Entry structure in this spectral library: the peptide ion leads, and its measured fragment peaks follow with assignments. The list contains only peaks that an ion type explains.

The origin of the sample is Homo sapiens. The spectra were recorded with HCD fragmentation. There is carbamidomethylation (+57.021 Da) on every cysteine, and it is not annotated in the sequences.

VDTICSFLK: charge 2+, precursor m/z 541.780
1. (120.081, 562) = immonium F
2. (129.102, 355) = y1-H2O+
3. (130.086, 292) = y1-NH3+
4. (133.043, 247) = immonium C(cam)
5. (147.112, 509) = y1+
6. (187.107, 744) = a2+
7. (187.143, 575) = int. TI-CO
8. (197.128, 106) = int. TI-H2O
9. (215.102, 844) = b2+
10. (215.136, 142) = int. TI
11. (217.081, 140) = int. DT
12. (248.068, 160) = int. CS
13. (260.196, 247) = y2+
14. (298.139, 207) = b3-H2O+
15. (316.149, 234) = b3+
16. (377.126, 278) = int. CSF-H2O
17. (395.137, 408) = int. CSF
18. (407.265, 200) = y3+
19. (494.296, 286) = y4+
20. (508.224, 106) = int. ICSF
21. (654.325, 999) = y5+
22. (767.411, 343) = y6+
23. (868.459, 597) = y7+
24. (965.473, 206) = y8-H2O+
25. (983.481, 450) = y8+
ID confidence: 0.99

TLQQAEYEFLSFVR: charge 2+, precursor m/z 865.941
1. (175.119, 282) = y1+
2. (187.144, 975) = a2+
3. (200.103, 69) = int. QA
4. (201.087, 97) = int. AE
5. (215.139, 324) = b2+
6. (242.150, 103) = int. LQ
7. (257.124, 298) = int. QQ
8. (257.161, 60) = y2-NH3+
9. (274.188, 88) = y2+
10. (293.113, 80) = int. EY
11. (325.188, 82) = b3-H2O+
12. (343.198, 188) = b3+
13. (421.255, 117) = y3+
14. (440.178, 124) = int. YEF
15. (508.288, 400) = y4+
16. (542.294, 65) = b5+
17. (621.371, 193) = y5+
18. (749.870, 228) = y12-H2O++
19. (768.441, 503) = y6+
20. (897.481, 437) = y7+
21. (1060.546, 719) = y8+
22. (1171.578, 104) = y9-H2O+
23. (1189.588, 699) = y9+
24. (1260.626, 999) = y10+
25. (1370.670, 126) = y11-H2O+
26. (1371.664, 217) = y11-NH3+
27. (1388.683, 563) = y11+
28. (1499.718, 191) = y12-NH3+
29. (1516.738, 114) = y12+
30. (1517.740, 128) = y12+ iso1
ID confidence: 0.99

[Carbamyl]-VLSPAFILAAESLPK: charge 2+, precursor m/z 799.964
1. (115.087, 471) = a1+
2. (141.102, 153) = int. PA-CO
3. (143.081, 879) = b1+
4. (169.097, 365) = int. PA
5. (185.092, 79) = int. SP
6. (201.123, 79) = int. LS
7. (226.155, 80) = y2-H2O+
8. (244.165, 655) = y2+
9. (256.128, 147) = int. SPA
10. (256.165, 999) = b2+
11. (316.165, 508) = int. PAF
12. (325.186, 149) = b3-H2O+
13. (343.197, 204) = b3+
14. (403.197, 140) = int. SPAF
15. (429.249, 310) = int. PAFI
16. (444.281, 124) = y4+
17. (542.332, 168) = int. PAFIL
18. (573.323, 104) = y5+
19. (613.370, 142) = int. PAFILA
20. (644.360, 158) = y6+
21. (715.398, 270) = y7+
22. (771.439, 82) = b7+
23. (828.482, 435) = y8+
24. (941.564, 245) = y9+
25. (1088.633, 224) = y10+
26. (1159.672, 115) = y11+
27. (1256.723, 328) = y12+
ID confidence: 0.99